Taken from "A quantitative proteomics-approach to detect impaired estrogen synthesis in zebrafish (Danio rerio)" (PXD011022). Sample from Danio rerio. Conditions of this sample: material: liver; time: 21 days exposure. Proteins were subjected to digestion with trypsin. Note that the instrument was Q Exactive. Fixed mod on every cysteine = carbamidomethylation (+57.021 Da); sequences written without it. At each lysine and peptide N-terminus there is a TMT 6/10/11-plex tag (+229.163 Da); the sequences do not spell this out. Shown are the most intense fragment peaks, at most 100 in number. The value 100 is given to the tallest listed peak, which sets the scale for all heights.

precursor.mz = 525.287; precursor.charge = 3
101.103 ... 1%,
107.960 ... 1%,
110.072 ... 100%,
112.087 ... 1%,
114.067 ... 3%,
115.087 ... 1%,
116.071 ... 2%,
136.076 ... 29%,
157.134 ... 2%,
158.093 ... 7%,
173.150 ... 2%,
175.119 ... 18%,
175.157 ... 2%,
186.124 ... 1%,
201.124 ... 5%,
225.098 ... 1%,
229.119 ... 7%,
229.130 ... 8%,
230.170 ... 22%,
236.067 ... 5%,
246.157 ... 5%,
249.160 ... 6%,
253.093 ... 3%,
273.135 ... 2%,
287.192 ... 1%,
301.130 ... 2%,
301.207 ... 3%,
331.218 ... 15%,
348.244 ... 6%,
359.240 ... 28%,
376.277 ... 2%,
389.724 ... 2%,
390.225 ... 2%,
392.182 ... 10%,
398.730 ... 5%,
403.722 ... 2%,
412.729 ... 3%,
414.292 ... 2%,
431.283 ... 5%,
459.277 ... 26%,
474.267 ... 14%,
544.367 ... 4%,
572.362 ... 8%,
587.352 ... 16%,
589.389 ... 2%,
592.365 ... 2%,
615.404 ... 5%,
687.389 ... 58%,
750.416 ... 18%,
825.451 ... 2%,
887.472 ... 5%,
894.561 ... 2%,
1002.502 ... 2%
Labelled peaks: {"Imm-H": 110.072, "Imm-R-NH3": 112.087, "Imm-Y": 136.076, "y_1-NH3": 158.093, "y_1": 175.119, "int. ID-CO": 201.124, "int. DH-CO": 225.098, "int. ID": 229.119, "y_2-NH3": 229.130, "tag ion": 230.170, "y_2": 246.157, "int. DH": 253.093, "int. HY-CO": 273.135, "int. HY": 301.130, "b_1": 331.218, "y_3": 359.240, "int. YID": 392.182, "b_5-H2O++": 403.722, "b_5++": 412.729, "a_2": 431.283, "b_2": 459.277, "y_4": 474.267, "a_3": 544.367, "b_3": 572.362, "y_5": 587.352, "b_4": 687.389, "y_6": 750.416, "y_7": 887.472, "y_8": 1002.502}
Likeliest peptide: TQIDHYIDIAR
Estimated probability: 0.99
Formula: C67[13C]4H113N18[15N]O21
Monoisotopic mass: 1572.8463 Da
Matched intensity: 87%
Bond coverage: 10 of 10
Species: Danio rerio
Residues whose order the peaks leave open: none